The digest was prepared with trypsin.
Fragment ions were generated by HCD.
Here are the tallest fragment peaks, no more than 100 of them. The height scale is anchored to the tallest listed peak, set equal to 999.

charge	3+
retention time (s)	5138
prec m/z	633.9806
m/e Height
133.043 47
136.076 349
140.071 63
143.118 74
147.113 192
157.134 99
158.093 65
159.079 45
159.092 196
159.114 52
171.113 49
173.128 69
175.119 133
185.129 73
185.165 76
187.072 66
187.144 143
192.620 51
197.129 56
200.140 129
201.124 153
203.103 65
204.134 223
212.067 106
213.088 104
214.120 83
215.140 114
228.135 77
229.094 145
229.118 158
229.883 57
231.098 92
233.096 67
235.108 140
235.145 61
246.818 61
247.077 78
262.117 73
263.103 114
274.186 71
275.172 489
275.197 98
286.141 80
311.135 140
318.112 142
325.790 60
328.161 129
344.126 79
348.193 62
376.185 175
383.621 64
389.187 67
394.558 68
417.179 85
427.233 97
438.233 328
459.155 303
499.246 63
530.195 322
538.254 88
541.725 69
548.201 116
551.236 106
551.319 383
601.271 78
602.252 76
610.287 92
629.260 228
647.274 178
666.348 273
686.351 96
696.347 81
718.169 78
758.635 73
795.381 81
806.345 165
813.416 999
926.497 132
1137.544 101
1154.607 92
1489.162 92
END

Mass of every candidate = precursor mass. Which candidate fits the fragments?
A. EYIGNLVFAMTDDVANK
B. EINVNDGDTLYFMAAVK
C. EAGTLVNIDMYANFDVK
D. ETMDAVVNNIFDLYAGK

(D)
How many b and y ions match? 1 for A, 2 for B, 1 for C and 11 for D.

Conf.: 0.99
Peak identities:
mz,ion
136.076,Imm-Y
143.118,internal-AV-CO
147.113,y1
171.113,internal-AV
187.072,internal-DA
200.140,internal-NI-CO
201.124,internal-DL-CO
203.103,a2
204.134,y2
213.088,b2-H2O
214.120,internal-VN
228.135,internal-NI
229.094,internal-NN
229.118,internal-DL
231.098,b2
233.096,internal-TM
235.108,internal-YA
247.077,internal-MD
263.103,internal-FD
275.172,y3
286.141,internal-DAV
318.112,internal-MDA
328.161,internal-VNN
344.126,b3-H2O
348.193,internal-LYA
376.185,internal-IFD
417.179,internal-MDAV
427.233,internal-VVNN
438.233,y4
459.155,b4-H2O
530.195,b5-H2O
548.201,b5
551.319,y5
629.260,b6-H2O
647.274,b6
666.348,y6
813.416,y7
926.497,y8